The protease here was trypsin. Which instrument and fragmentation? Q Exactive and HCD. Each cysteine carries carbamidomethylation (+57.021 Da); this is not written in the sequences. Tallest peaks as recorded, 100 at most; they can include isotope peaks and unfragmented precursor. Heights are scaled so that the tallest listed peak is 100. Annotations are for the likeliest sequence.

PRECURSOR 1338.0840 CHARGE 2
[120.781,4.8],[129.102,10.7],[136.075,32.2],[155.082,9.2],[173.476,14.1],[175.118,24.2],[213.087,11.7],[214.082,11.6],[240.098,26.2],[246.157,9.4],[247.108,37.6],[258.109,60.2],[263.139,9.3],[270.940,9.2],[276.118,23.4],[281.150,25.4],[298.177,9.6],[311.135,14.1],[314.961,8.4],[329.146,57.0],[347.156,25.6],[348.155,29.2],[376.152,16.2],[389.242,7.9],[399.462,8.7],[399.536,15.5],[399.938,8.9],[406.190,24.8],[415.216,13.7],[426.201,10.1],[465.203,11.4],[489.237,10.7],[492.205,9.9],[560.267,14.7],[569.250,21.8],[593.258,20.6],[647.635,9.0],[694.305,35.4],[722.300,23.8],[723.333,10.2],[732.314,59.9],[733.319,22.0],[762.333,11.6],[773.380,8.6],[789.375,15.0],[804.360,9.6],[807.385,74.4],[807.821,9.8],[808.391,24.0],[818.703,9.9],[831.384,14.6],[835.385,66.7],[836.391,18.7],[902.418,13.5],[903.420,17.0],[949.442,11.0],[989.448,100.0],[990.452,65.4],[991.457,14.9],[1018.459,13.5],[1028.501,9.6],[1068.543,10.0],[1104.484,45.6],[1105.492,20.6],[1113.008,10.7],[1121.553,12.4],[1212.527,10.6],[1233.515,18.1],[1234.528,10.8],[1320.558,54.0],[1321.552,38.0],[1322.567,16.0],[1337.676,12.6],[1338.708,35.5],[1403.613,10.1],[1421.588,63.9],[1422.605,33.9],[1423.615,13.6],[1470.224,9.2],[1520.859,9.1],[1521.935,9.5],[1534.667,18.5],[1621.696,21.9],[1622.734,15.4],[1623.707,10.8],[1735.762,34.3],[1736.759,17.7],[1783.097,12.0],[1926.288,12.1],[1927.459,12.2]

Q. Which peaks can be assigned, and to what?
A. y1 = 175.118, y2 = 246.157, y3 = 406.190, y4 = 569.250, y5 = 732.314, y6 = 831.384, y7 = 902.418, y8 = 989.448, y9 = 1104.484, y10 = 1233.515, y11 = 1320.558, y12 = 1421.588, y12-H2O = 1403.613, int. SSAT = 347.156, int. VYY = 426.201, immonium Y = 136.075, y5 iso1 = 733.319, y8 iso1 = 990.452, y8 iso2 = 991.457, y9 iso1 = 1105.492, y10 iso1 = 1234.528, y11 iso1 = 1321.552

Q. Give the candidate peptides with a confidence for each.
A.
* SSSATYMQLSTPTSEDSAVYYCAR, probability 98%

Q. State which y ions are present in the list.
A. y1, y2, y3, y4, y5, y6, y7, y8, y9, y10, y11 and y12.

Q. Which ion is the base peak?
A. Assignment for m/z 989.448: y8, i.e. the last 8 residues (SAVYYCAR), charge 1+.

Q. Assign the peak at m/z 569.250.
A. m/z 569.250 is y4: the last 4 residues (YCAR), charge 1+.